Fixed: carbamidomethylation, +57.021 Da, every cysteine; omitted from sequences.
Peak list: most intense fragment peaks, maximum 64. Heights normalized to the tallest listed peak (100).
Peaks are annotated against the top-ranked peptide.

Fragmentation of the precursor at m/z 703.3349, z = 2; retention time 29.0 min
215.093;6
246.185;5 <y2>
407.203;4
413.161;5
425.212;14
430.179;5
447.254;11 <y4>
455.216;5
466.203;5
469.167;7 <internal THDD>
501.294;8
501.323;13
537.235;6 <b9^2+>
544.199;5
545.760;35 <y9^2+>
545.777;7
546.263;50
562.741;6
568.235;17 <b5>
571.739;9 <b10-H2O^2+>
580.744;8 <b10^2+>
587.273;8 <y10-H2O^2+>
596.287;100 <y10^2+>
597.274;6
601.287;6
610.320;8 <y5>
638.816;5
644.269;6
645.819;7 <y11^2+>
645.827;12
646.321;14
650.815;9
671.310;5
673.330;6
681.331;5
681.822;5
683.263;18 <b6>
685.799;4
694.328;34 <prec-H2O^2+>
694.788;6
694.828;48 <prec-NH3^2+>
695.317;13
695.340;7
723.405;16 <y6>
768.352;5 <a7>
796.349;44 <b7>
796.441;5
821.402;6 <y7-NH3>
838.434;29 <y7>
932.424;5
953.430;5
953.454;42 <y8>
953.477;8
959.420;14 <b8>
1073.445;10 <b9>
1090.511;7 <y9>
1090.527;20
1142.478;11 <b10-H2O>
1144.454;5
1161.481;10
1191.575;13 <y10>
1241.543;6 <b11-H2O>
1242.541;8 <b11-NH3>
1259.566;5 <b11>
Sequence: DVTHDDLYNSVK
Confidence: 0.99
Molecular formula: C60H92N16O23 | Precursor mass error: +2.2 ppm | Matched intensity: 64% | Cleavages seen: 11 of 11 | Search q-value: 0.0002 | Protein match: Ketoisovalerate oxidoreductase subunit VorA (NEF87_002289, A0ABY6HU73) | Position in protein: 372-383 | Taxon: Candidatus Lokiarchaeum | Neutral mass: 1404.655 Da | Order not shown by the fragments: none

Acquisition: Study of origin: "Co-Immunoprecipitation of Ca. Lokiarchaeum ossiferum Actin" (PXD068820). The sample derives from Candidatus Lokiarchaeum ossiferum. Sample details: material: formaldehyde-crosslinked cell lysate; treatment: IgG beads (control); extract: immunoprecipitation, on-bead digest. Protein digestion was performed with trypsin. Analysis was carried out on timsTOF HT.